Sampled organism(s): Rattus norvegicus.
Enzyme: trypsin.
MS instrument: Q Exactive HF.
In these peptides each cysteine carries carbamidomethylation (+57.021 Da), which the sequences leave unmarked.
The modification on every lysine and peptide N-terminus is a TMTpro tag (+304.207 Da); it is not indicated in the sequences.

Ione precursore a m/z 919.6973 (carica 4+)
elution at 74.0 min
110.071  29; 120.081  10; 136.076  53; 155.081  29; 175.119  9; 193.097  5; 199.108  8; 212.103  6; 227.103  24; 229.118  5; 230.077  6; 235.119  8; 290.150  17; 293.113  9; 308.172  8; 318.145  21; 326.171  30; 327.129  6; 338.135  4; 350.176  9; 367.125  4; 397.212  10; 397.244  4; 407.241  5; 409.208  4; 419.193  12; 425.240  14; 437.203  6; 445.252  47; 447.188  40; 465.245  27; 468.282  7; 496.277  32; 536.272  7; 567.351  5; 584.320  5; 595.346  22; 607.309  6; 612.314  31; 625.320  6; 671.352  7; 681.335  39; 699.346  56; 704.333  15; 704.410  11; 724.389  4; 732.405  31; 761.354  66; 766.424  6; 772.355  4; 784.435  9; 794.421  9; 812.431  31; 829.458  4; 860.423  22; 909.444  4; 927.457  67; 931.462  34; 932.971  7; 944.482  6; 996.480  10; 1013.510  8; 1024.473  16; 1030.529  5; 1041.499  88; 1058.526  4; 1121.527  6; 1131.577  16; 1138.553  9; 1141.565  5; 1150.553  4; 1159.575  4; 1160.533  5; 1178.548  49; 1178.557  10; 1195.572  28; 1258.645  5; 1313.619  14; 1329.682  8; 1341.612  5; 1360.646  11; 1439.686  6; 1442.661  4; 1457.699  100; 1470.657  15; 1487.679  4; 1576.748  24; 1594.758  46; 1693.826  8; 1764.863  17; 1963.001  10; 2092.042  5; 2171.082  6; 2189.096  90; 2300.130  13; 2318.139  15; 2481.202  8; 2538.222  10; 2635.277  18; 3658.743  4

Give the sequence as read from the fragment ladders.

The precursor is at m/z 919.6973, its charge is 4+, and its neutral mass is 3674.760 Da.

Start at 19.018 (water plus a proton) and follow the y series from the C-terminus:
y1 175.119: +156.101 = R
y? 445.252: +270.133 = a gap that may be N + R (this step gives no order)
y? 704.333: +259.081 = a gap that may be C(+57.02) + V, or M + Q (this step gives no order)
y? 761.354: +57.021 = G
y? 860.423: +99.069 = V
y? 931.462: +71.039 = A
y? 1030.529: +99.067 = V
y? 1131.577: +101.048 = T
y? 1360.646: +229.069 = a gap that may be D + N (this step gives no order)
y? 1457.699: +97.053 = P
y? 1594.758: +137.059 = H
y? 1693.826: +99.068 = V
y? 1764.863: +71.037 = A
y? 1963.001: +198.138 = a gap consistent with V + V
y? 2092.042: +129.041 = E
y? 2189.096: +97.054 = P
y? 2318.139: +129.043 = E
y? 2481.202: +163.063 = Y
y? 2538.222: +57.020 = G
y? 2635.277: +97.055 = P
How far from the last y ion to MH+? 1040.49 = an unread stretch

The b series goes from the N-terminus, and its starting value is a proton (1.007):
b1 465.245: +464.238 = C(+57.02) with the terminal +304.21
b2 612.314: +147.069 = F
b3 699.346: +87.032 = S
b4 812.431: +113.085 = L/I
b5 927.457: +115.026 = D
b6 1041.499: +114.042 = N
b7 1138.553: +97.054 = P
b8 1195.572: +57.019 = G
b10 1487.679: +292.107 = a gap that may be E + Y (this step gives no order)

Result: CFSLDNPGYEPE<gap 198.138>AVHP<gap 229.069>TVAVG<gap 259.081><gap 270.133>R, incomplete where a mass is shown. Leu and Ile weigh the same, so both are written L.

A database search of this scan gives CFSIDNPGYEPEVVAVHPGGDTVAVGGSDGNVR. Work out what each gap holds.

198.138 = VV (calculated 198.137)
229.069 = GGD (calculated 229.070)
259.081 = GSD (calculated 259.080)
270.133 = GNV (calculated 270.133)
Its calculated mass is 3674.760 Da, and the precursor gives 3674.760.

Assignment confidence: very high
Peak assignments: 175.119: y1, 445.252: y4, 704.333: y7, 761.354: y8, 860.423: y9, 931.462: y10, 1030.529: y11, 1131.577: y12, 1360.646: y15, 1457.699: y16, 1594.758: y17, 1693.826: y18, 1764.863: y19, 1963.001: y21, 2092.042: y22, 2189.096: y23, 2318.139: y24, 1159.575: y24²⁺, 2481.202: y25, 2538.222: y26, 2635.277: y27, 465.245: b1, 612.314: b2, 699.346: b3, 812.431: b4, 927.457: b5, 1041.499: b6, 1138.553: b7, 1195.572: b8, 1487.679: b10, 1013.510: y11-NH3, 1439.686: y16-H2O, 1576.748: y17-H2O, 2171.082: y23-H2O, 2300.130: y24-H2O, 681.335: b3-H2O, 794.421: b4-H2O, 909.444: b5-H2O, 1024.473: b6-NH3, 1121.527: b7-NH3, 1178.548: b8-NH3, 1341.612: b9-NH3, 1470.657: b10-NH3, 1178.557: b19-NH3²⁺, 584.320: a2, 671.352: a3, 784.435: a4, 155.081: PG internal, 199.108: EP-CO internal, 212.103: NP internal, 227.103: EP internal, 229.118: ID internal, 230.077: DN internal, 235.119: HP internal, 293.113: YE internal, 308.172: AVH internal, 318.145: PGY internal, 326.171: PEV internal, 327.129: DNP internal, 407.241: VAVH internal, 425.240: PEVV internal, 447.188: PGYE internal, 496.277: PEVVA internal, 595.346: PEVVAV internal, 110.071: imm. H, 120.081: imm. F, 136.076: imm. Y